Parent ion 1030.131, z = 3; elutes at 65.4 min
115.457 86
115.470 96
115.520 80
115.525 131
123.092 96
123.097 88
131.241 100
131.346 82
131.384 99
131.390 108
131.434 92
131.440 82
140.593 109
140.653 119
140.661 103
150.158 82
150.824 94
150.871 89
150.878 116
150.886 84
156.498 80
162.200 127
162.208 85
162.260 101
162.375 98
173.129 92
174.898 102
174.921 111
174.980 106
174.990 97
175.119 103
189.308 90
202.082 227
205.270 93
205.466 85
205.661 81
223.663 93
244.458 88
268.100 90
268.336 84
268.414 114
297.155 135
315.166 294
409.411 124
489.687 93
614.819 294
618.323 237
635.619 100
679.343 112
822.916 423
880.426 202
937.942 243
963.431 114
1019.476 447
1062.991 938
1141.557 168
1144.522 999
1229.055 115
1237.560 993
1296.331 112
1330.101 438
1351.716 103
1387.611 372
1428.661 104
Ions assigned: 175.119: y1 +R, 618.323: y5, 614.819: y10 2+, 679.343: y11 2+ +E, 822.916: y14 2+ +STV, 880.426: y15 2+ +D, 937.942: y16 2+ +D, 1019.476: y17 2+ +Y, 1062.991: y18 2+ +S, 1144.522: y19 2+ +Y, 1237.560: y20 2+ +W, 1330.101: y22 2+ +GQ, 1387.611: y23 2+ +D, 202.082: b2 +NS, 315.166: b3 +L, 1229.055: y20-NH3 2+, 297.155: b3-H2O
Possible sequences:
#1 NSLDGQWYSYDDSTVEPLREDEVNTR	confident, 99%
Chemical formula: C131H194N36O51 | Share of listed intensity explained: 58% | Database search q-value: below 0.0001 | Precursor neutral mass: 3087.371 Da

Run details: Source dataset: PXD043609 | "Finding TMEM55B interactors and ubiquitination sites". Organism of origin: Homo sapiens. Conditions of this sample: strain: U2OS; material: cells; genotype: overexpression of TMEM55B-GFP; extract: GFP immunoprecipitation, gel bands. Proteolysis was carried out with trypsin. Mass spectrometer Orbitrap Fusion Lumos, fragmentation HCD.